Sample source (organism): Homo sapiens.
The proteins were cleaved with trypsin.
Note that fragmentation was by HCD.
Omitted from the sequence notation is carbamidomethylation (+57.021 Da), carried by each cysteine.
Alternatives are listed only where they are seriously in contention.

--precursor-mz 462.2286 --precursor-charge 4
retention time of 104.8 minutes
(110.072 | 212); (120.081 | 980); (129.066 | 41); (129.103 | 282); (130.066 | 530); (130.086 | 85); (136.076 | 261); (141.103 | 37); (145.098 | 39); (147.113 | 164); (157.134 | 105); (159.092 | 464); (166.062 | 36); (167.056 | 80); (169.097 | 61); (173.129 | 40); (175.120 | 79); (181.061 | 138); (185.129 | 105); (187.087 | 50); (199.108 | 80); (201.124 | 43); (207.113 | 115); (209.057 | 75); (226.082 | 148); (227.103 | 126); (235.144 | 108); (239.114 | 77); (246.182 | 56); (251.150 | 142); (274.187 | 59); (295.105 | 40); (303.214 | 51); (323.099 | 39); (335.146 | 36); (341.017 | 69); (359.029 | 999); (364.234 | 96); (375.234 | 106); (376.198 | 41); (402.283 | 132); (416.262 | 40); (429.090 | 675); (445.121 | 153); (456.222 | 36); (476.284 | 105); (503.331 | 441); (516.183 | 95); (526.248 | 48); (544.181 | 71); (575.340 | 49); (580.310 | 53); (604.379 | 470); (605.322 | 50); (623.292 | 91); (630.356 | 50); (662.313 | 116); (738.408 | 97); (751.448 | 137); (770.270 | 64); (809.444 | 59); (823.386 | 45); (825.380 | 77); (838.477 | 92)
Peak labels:
- 147.113: y1 +K
- 303.214: y2 +R
- 402.283: y3 +V
- 503.331: y4 +T
- 604.379: y5 +T
- 751.448: y6 +F
- 838.477: y7 +S
- 129.103: y1-H2O
- 130.086: y1-NH3
- 226.082: b2-H2O
- 110.072: imm H
- 120.081: imm F
- 159.092: imm W
Best candidate: ENNTHPEWSFTTVRK
Estimated confidence: 0.99
Intensity explained: 38%; Backbone bonds with an ion: 7 of 14; Protein: Serine/threonine-protein kinase 26 (STK26, Q9P289); Residues: 317-331; Species: Homo sapiens